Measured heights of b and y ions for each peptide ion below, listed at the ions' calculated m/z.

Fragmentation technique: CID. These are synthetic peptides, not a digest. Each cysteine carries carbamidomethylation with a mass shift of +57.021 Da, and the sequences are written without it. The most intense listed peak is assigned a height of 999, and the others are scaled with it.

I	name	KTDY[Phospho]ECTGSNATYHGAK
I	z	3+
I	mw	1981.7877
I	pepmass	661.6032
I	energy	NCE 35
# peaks
218.150  40 [y2]
230.150  30 [b2]
275.171  170 [y3]
338.674  50 [y6^2]
345.177  70 [b3]
359.128  30 [b5^2]
374.193  100 [y7^2]
412.230  230 [y4]
431.214  200 [y8^2]
439.144  20 [b6^2]
474.730  200 [y9^2]
489.667  60 [b7^2]
503.241  280 [y10^2]
518.178  40 [b8^2]
553.765  180 [y11^2]
561.694  50 [b9^2]
575.294  290 [y5]
588.207  120 [b4]
618.716  40 [b10^2]
633.780  340 [y12^2]
654.234  190 [b11^2]
676.341  709 [y6]
698.302  40 [y13^2]
704.758  50 [b12^2]
717.249  210 [b5]
747.378  440 [y7]
786.290  60 [b13^2]
819.816  240 [y14^2]
854.819  70 [b14^2]
861.421  380 [y8]
877.280  390 [b6]
883.330  30 [b15^2]
918.848  909 [b16^2]
927.854  999 [y16^2]
948.453  180 [y9]
978.327  130 [b7]
1005.475  210 [y10]
1035.349  80 [b8]
1106.522  50 [y11]
1122.381  90 [b9]
1236.424  40 [b10]
1307.461  40 [b11]

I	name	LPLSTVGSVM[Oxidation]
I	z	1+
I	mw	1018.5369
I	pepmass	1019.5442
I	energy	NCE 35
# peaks
324.228  38 [b3]
352.154  19 [y3]
409.175  75 [y4]
411.260  57 [b4]
508.244  245 [y5]
512.308  94 [b5]
609.291  207 [y6]
611.376  735 [b6]
668.398  207 [b7]
696.323  226 [y7]
755.430  264 [b8]
809.407  132 [y8]
854.498  999 [b9]
906.460  170 [y9]

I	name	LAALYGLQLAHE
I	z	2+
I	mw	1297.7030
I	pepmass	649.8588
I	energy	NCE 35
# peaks
185.128  20 [b2]
256.166  180 [b3]
285.119  220 [y2]
356.156  120 [y3]
369.250  160 [b4]
465.738  50 [y8^2]
469.241  290 [y4]
522.280  60 [y9^2]
532.313  380 [b5]
557.798  120 [y10^2]
576.332  260 [b11^2]
589.334  100 [b6]
593.317  170 [y11^2]
597.299  360 [y5]
702.419  170 [b7]
710.383  170 [y6]
767.405  959 [y7]
830.477  220 [b8]
930.468  999 [y8]
943.561  140 [b9]
1014.598  340 [b10]
1043.552  140 [y9]
1114.589  170 [y10]
1151.657  10 [b11]
1185.626  20 [y11]

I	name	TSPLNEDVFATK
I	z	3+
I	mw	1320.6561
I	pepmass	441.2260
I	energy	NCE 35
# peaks
147.113  50 [y1]
189.087  300 [b2]
233.637  162 [y4^2]
248.160  12 [y2]
283.171  100 [y5^2]
319.198  137 [y3]
340.684  62 [y6^2]
399.224  200 [b4]
405.206  150 [y7^2]
462.227  87 [y8^2]
466.266  737 [y4]
513.267  262 [b5]
518.769  25 [y9^2]
565.334  262 [y5]
567.295  999 [y10^2]
610.812  25 [y11^2]
642.309  62 [b6]
680.361  225 [y6]
757.336  487 [b7]
809.404  25 [y7]
856.405  150 [b8]

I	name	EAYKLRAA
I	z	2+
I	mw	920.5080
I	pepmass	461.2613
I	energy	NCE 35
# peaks
161.092  30 [y2]
201.087  140 [b2]
246.626  20 [b4^2]
279.690  130 [y5^2]
317.193  450 [y3]
361.221  699 [y6^2]
364.150  70 [b3]
381.219  150 [b6^2]
396.740  579 [y7^2]
416.737  470 [b7^2]
430.277  999 [y4]
492.245  20 [b4]
558.372  410 [y5]
605.329  30 [b5]
721.436  250 [y6]
761.430  20 [b6]

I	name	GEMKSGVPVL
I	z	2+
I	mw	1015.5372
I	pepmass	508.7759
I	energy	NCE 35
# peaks
187.071  40 [b2]
231.170  10 [y2]
318.112  20 [b3]
328.223  789 [y3]
393.694  270 [b8^2]
415.744  120 [y8^2]
427.292  20 [y4]
443.229  460 [b9^2]
446.207  20 [b4]
480.265  10 [y9^2]
571.345  30 [y6]
590.260  20 [b6]
689.329  999 [b7]
699.440  60 [y7]
786.381  10 [b8]
830.480  120 [y8]
885.450  210 [b9]

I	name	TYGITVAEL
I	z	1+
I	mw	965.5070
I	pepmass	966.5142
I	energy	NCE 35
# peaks
322.140  42 [b3]
332.182  21 [y3]
431.250  21 [y4]
435.224  62 [b4]
532.298  187 [y5]
536.271  104 [b5]
635.340  458 [b6]
645.382  42 [y6]
702.403  166 [y7]
706.377  395 [b7]
835.420  999 [b8]